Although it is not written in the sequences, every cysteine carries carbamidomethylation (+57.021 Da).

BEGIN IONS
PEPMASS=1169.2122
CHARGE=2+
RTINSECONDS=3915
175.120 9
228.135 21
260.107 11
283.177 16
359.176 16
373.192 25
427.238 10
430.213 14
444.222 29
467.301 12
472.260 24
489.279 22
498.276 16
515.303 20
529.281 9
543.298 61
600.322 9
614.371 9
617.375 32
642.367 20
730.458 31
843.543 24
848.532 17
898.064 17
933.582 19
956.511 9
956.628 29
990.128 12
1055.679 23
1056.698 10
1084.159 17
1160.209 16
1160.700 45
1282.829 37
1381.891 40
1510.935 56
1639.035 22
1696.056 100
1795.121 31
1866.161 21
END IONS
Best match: VAGMLAVGKEVNLVLLLKNLSR
Confidence: 99%
Other possibilities: none
PTMs: none; Matched intensity: 84%; Cleavages seen: 16 of 21; Organism: Homo sapiens; Neutral mass: 2336.410 Da
Labelled peaks:
y1 175.120
y4 489.279
y5 617.375
y6 730.458
y7 843.543
y8 956.628
y11 1282.829
y12 1381.891
y13 1510.935
y14 1639.035
y15 1696.056
y15^2 848.532
y16 1795.121
y16^2 898.064
y17 1866.161
y17^2 933.582
y18^2 990.128
y20^2 1084.159
b3 228.135
b4 359.176
b5 472.260
b6 543.298
b7 642.367
a6 515.303
a7 614.371
prec-18^2 1160.209
prec-17^2 1160.700
int AGM 260.107
int AGML 373.192

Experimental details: Source organism: Homo sapiens. Cleavage enzyme: trypsin. MS2 fragmentation method: HCD.